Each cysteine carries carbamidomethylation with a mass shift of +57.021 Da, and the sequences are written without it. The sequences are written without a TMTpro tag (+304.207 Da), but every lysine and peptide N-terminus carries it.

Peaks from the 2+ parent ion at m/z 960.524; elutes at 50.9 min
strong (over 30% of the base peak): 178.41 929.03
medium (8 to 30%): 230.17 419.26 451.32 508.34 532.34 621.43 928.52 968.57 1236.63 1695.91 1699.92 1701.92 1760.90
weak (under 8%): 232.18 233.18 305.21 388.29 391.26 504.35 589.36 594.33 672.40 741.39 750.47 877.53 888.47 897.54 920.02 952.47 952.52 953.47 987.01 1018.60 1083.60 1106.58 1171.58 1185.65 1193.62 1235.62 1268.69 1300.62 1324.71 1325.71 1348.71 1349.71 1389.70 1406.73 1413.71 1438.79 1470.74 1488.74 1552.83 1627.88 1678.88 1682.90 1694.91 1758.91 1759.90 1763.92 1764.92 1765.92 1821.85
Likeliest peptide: NLGM[Oxidation]TDAFELGK (99%)
Modified residues: oxidation on M4
Calculated mass: 1919.0319 Da
Bond coverage: 10 of 11
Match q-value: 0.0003
From protein: Serpin B6 (SERPINB6, P35237)
Location: 288-299
Species: Homo sapiens
Assigned peaks:
305.21: cleaved tag
391.26: a1
419.26: b1
451.32: y1
504.35: a2
508.34: y2
532.34: b2
589.36: b3
621.43: y3
672.40: b4-CH4SO
750.47: y4
888.47: b6-CH4SO
897.54: y5
928.52: parent-CH4SO++
952.47: b6
953.47: b6 isotope
968.57: y6
1083.60: y7
1106.58: b8-CH4SO
1235.62: b9-CH4SO
1324.71: y10-CH4SO
1348.71: b10-CH4SO

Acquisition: Sample source (organism): Homo sapiens. Experimental condition: strain: HCT116; material: cell lysate; extract: soluble fraction after 48-58 °C heat gradient; multiplexed treatments: water control, O-acetyl-ADP-ribose, ADP-ribose, nicotinamide, NAD, AMP (1 mM each). Cleaved with trypsin. For these measurements the instrument was Orbitrap Fusion Lumos and fragmentation was done by HCD.